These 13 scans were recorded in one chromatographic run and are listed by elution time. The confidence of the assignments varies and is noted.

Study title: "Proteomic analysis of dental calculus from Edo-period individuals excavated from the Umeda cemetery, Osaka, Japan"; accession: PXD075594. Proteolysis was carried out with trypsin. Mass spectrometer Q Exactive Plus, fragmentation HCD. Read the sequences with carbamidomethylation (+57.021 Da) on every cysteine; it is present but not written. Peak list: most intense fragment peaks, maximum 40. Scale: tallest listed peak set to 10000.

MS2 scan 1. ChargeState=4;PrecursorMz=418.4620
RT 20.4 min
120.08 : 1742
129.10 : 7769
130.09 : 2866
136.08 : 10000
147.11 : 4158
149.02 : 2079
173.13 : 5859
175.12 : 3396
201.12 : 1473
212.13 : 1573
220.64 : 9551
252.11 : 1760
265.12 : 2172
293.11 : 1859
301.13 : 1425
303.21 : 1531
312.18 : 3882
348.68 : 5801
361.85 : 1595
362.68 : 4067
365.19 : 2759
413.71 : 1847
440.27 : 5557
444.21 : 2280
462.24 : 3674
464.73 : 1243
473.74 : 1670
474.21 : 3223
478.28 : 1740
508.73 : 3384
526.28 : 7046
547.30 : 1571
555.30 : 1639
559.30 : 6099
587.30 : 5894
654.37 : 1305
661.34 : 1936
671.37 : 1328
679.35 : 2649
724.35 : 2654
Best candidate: MREGIHYEVDHRK with an M+1 precursor [99%]
Annotation: y1-H2O at 129.10; y1-NH3 at 130.09; imm Y at 136.08; y1 at 147.11; y3-NH3++ at 212.13; y3++ at 220.64; YE-CO internal at 265.12; YE internal at 293.11; HY internal at 301.13; y2 at 303.21; y8+++ at 361.85; b6++ at 362.68; p-H2O++++ at 413.71; y3 at 440.27; b7++ at 444.21; y7-H2O++ at 464.73; y7++ at 473.74; b4 at 474.21; b8++ at 508.73; y4 at 555.30; a5 at 559.30; b5 at 587.30; y5 at 654.37; b6 at 724.35

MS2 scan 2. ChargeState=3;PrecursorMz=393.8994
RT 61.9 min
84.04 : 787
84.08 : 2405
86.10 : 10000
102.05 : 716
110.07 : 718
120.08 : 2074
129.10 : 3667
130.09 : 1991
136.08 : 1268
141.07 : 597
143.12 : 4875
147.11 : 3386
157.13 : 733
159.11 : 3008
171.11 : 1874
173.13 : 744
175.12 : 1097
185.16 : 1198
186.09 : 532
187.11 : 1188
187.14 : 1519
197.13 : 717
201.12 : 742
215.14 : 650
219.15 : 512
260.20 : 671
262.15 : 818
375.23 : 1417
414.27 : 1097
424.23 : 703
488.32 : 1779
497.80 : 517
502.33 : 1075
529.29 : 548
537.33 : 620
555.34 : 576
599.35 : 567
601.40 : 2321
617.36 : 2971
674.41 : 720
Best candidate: ANVRLPN[+0.9840]GPLK [98%]
Annotation: imm K-NH3 at 84.08; imm L/I at 86.10; y1-H2O at 129.10; y1-NH3 at 130.09; y1 at 147.11; b2 at 186.09; y2 at 260.20; y4 at 414.27; b4-NH3 at 424.23; y9++ at 497.80; y5 at 529.29

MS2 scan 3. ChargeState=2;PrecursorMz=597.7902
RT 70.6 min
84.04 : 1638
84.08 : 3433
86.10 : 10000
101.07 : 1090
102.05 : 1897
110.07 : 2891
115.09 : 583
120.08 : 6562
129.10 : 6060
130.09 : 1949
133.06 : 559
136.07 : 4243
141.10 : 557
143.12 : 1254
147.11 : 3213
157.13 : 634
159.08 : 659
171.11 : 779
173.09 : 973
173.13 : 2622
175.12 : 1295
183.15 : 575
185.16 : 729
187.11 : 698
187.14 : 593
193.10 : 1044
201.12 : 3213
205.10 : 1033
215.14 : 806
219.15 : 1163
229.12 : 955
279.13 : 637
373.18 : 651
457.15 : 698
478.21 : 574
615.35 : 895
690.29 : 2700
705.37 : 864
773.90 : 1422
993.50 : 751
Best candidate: FGVSIPDEDSK with an M+1 precursor [65%]
Annotation: imm E-H2O at 84.04; imm K-NH3 at 84.08; imm L/I at 86.10; imm E at 102.05; imm F at 120.08; y1-H2O at 129.10; y1-NH3 at 130.09; y1 at 147.11; b2 at 205.10; b4-H2O at 373.18; y4 at 478.21; y6 at 690.29

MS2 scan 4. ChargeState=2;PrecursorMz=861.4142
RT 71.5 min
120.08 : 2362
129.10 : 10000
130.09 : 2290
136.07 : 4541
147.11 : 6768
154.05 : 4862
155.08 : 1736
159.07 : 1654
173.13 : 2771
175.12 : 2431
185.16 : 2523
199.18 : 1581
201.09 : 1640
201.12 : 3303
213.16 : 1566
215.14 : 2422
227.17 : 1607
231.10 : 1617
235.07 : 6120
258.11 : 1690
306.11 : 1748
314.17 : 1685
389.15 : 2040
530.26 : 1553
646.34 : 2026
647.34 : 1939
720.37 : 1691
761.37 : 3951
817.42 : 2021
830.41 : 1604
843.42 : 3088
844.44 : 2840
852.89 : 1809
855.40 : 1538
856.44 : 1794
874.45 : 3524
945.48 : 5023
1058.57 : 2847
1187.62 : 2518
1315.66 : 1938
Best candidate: SM[+15.9949]ATQEIALN[+0.9840]EQLEK [95%]
Annotation: y1-H2O at 129.10; y1-NH3 at 130.09; y1 at 147.11; b2 at 235.07; QE internal at 258.11; b3 at 306.11; EIA internal at 314.17; b4-H2O at 389.15; y5 at 646.34; y6 at 761.37; p-NH3++ at 852.89; y7-H2O at 856.44; y7 at 874.45; y8 at 945.48; y9 at 1058.57; y10 at 1187.62; y11 at 1315.66

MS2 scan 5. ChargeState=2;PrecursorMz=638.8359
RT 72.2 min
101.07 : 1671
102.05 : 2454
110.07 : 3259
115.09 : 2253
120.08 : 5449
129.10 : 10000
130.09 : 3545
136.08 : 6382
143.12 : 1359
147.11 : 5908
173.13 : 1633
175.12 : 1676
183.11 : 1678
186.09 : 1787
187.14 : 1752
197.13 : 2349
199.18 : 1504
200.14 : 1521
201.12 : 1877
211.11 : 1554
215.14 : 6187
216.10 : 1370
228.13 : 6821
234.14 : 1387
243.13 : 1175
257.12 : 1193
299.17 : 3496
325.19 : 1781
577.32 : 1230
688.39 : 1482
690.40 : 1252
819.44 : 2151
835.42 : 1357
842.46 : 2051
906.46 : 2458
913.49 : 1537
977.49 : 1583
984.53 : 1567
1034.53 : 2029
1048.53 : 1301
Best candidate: INAAAM[+15.9949]AEELVK with an M+1 precursor [99%]
Annotation: imm E at 102.05; y1-H2O at 129.10; y1-NH3 at 130.09; y1 at 147.11; a2 at 200.14; b2-NH3 at 211.11; b2 at 228.13; NAA internal at 257.12; b3 at 299.17; y7 at 835.42; y8-CH4SO at 842.46; y8 at 906.46; y9-CH4SO at 913.49; y9 at 977.49; y10-CH4SO at 984.53; y10 at 1048.53

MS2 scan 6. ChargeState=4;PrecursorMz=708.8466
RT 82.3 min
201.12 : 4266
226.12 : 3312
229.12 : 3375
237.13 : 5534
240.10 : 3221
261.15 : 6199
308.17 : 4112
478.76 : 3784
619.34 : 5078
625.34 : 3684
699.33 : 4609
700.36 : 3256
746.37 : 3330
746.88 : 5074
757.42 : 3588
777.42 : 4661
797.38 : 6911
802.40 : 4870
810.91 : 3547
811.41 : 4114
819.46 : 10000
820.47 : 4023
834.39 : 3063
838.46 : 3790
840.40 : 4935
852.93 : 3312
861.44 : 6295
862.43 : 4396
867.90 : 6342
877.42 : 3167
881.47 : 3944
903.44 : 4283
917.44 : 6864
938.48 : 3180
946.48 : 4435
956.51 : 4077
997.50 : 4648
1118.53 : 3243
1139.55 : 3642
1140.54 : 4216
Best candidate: LAEQGM[+15.9949]ADRVVEACTDLHSIGSTLNK with an M+1 precursor [60%]
Annotation: y2 at 261.15; y9++ at 478.76; y6 at 619.34; y22+++ at 797.38; y8 at 819.46; y9 at 956.51

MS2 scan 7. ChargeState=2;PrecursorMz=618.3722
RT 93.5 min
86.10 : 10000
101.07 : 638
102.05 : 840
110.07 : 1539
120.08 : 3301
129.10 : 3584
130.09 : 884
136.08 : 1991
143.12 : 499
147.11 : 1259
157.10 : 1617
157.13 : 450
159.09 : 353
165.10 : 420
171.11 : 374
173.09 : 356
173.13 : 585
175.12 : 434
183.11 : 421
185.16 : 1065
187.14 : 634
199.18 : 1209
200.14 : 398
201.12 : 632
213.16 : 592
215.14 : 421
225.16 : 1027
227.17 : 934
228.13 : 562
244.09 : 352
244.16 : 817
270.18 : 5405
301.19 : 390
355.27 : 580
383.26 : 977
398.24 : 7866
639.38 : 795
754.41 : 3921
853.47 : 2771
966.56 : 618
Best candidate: GVLLVN[+0.9840]GAIPGPK [99%]
Annotation: imm L/I at 86.10; a2 at 129.10; y1-NH3 at 130.09; y1 at 147.11; b2 at 157.10; VL-CO internal at 185.16; LL-CO internal at 199.18; VL internal at 213.16; LL internal at 227.17; N[+0.9840]GA internal at 244.09; y2 at 244.16; b3 at 270.18; y3 at 301.19; a4 at 355.27; b4 at 383.26; y4 at 398.24; y7 at 639.38; y8 at 754.41; y9 at 853.47; y10 at 966.56

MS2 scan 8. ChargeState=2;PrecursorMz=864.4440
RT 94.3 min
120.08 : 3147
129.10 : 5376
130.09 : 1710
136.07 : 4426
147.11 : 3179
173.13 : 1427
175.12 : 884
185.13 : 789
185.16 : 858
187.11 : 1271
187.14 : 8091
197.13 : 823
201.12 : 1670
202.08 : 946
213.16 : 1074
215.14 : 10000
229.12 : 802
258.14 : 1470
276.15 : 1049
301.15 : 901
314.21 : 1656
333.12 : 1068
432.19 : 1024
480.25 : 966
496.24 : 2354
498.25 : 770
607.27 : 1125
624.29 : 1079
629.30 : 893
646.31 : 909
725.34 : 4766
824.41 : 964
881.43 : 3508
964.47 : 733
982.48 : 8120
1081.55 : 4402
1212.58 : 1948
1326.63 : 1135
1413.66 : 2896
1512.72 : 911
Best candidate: TLVSNMVTGVTQGYEK with an M+1 precursor [99%]
Annotation: y1-H2O at 129.10; y1-NH3 at 130.09; imm Y at 136.07; y1 at 147.11; VT-CO internal at 173.13; LV-CO internal at 185.16; VS internal at 187.11; a2 at 187.14; b2-H2O at 197.13; VT internal at 201.12; SN internal at 202.08; LV internal at 213.16; b2 at 215.14; y2-H2O at 258.14; y2 at 276.15; VSN internal at 301.15; b3 at 314.21; SNM internal at 333.12; VSNM internal at 432.19; y4 at 496.24; b5-NH3 at 498.25; y5-NH3 at 607.27; y5 at 624.29; b6 at 646.31; y6 at 725.34; y7 at 824.41; y8 at 881.43; y9-H2O at 964.47; y9 at 982.48; y10 at 1081.55; y11 at 1212.58; y12 at 1326.63; y13 at 1413.66; y14 at 1512.72

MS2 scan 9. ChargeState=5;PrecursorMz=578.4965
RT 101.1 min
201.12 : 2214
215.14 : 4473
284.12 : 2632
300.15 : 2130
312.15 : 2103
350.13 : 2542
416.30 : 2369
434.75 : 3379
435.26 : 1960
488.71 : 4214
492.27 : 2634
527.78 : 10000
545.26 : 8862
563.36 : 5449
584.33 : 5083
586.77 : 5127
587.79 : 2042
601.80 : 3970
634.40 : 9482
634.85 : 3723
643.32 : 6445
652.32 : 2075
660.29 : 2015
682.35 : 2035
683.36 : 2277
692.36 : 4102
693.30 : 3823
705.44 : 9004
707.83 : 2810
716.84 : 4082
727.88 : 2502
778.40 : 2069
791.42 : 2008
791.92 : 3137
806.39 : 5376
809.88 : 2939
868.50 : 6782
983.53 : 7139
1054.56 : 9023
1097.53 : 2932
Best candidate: IPTYHGHPGELTEADTLADYAAFLRK with an M+2 precursor [99%]
Annotation: LT internal at 215.14; PGE internal at 284.12; GEL internal at 300.15; ADY internal at 350.13; y3 at 416.30; y7++ at 434.75; y8++ at 492.27; y9++ at 527.78; b10++ at 545.26; y4 at 563.36; y10++ at 584.33; b11++ at 601.80; y5 at 634.40; y11++ at 634.85; b12-H2O++ at 643.32; b12++ at 652.32; y12-H2O++ at 683.36; y12++ at 692.36; y6 at 705.44; b13-H2O++ at 707.83; b13++ at 716.84; y13++ at 727.88; a7 at 778.40; b7 at 806.39; b15++ at 809.88; y7 at 868.50; y8 at 983.53; y9 at 1054.56

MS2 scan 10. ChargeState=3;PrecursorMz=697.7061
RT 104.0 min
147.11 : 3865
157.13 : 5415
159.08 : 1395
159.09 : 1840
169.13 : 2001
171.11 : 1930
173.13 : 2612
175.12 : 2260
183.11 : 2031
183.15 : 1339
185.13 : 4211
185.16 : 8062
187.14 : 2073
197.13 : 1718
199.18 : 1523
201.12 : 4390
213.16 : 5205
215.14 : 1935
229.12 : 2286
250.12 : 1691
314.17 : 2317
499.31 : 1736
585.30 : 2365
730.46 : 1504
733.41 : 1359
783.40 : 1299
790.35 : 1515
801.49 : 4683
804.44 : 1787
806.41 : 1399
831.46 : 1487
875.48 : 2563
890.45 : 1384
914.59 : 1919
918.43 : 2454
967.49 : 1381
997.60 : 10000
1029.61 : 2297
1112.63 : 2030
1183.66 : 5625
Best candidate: AIEVLYDADADLSLIQGRK with an M+1 precursor [70%]
Annotation: y1 at 147.11; a2 at 157.13; b2 at 185.13; b3 at 314.17; y7 at 801.49; y8 at 914.59; y9 at 1029.61

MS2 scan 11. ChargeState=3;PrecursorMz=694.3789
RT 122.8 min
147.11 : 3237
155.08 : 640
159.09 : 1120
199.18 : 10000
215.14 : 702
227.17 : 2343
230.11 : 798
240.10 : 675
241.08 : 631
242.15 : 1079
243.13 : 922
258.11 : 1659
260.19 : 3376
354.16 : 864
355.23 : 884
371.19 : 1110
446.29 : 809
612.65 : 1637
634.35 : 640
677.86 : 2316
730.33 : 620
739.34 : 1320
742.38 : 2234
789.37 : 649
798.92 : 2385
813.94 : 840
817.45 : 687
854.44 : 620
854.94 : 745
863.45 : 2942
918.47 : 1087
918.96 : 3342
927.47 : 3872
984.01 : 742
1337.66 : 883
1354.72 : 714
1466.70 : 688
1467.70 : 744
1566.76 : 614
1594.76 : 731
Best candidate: IIQELESFFRGAGWSVIK with an M+1 precursor [99%]
Annotation: y1 at 147.11; imm W at 159.09; a2 at 199.18; y4-NH3++ at 215.14; b2 at 227.17; QE-CO internal at 230.11; QE-H2O internal at 240.10; IQ internal at 242.15; EL internal at 243.13; QE internal at 258.11; y2 at 260.19; b3 at 355.23; IQE internal at 371.19; y4 at 446.29; y11++ at 634.35; y12++ at 677.86; y13++ at 742.38; y14++ at 798.92; y8 at 817.45; y15-H2O++ at 854.44; y15-H2O++ isotope at 854.94; y15++ at 863.45; y16-H2O++ at 918.47; y16-NH3++ at 918.96; y16++ at 927.47; y17++ at 984.01; y12 at 1354.72

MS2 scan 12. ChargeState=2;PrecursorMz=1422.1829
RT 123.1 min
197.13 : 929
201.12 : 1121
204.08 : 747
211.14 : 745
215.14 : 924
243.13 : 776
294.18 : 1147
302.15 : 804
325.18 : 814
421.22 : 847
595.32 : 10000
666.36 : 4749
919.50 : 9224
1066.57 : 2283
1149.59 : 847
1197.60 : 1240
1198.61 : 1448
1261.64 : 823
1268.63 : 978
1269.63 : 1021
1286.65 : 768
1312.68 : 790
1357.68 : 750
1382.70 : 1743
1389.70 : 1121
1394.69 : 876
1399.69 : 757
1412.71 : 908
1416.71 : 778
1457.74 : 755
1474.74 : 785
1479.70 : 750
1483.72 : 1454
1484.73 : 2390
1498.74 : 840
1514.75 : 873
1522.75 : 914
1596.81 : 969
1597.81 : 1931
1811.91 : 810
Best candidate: ELEGADGTEEDVLTNAMFPGVAPGFFK with an M+2 precursor [90%]
Annotation: a2 at 215.14; b2 at 243.13; y2 at 294.18; FPG internal at 302.15; PGVA internal at 325.18; y5 at 595.32; y6 at 666.36; y9 at 919.50; y10 at 1066.57; y11 at 1197.60; y11 isotope at 1198.61; y12 at 1268.63; y12 isotope at 1269.63; y13 at 1382.70; y14 at 1483.72; y14 isotope at 1484.73; y15 at 1596.81; y15 isotope at 1597.81

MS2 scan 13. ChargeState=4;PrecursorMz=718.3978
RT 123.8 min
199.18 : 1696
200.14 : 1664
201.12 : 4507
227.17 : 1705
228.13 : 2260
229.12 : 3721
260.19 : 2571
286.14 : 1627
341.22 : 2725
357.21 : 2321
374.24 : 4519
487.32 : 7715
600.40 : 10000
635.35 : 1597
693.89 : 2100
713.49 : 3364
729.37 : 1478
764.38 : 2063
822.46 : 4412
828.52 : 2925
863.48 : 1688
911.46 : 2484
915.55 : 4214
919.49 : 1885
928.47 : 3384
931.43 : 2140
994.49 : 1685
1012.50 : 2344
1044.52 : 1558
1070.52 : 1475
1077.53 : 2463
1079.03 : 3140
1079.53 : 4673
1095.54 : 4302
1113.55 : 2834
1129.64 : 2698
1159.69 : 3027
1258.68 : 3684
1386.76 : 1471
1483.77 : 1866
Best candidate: IDGVLHEFTTITGVKEDVSDILLNIK with an M+1 precursor [99%]
Annotation: IL-CO internal at 199.18; LN-CO internal at 200.14; a2 at 201.12; IL internal at 227.17; LN internal at 228.13; b2 at 229.12; y2 at 260.19; b3 at 286.14; LLN internal at 341.22; y3-NH3 at 357.21; y3 at 374.24; y4 at 487.32; y5 at 600.40; b6 at 635.35; y12++ at 693.89; y6 at 713.49; b7 at 764.38; y15++ at 822.46; y7 at 828.52; b8 at 911.46; y8 at 915.55; y25+++ at 919.49; b17++ at 928.47; b9-H2O at 994.49; b9 at 1012.50; b20-NH3++ at 1070.52; b20++ at 1079.03; b20++ isotope at 1079.53; b10-H2O at 1095.54; b10 at 1113.55; y10 at 1129.64; y11 at 1258.68; y12 at 1386.76; b14 at 1483.77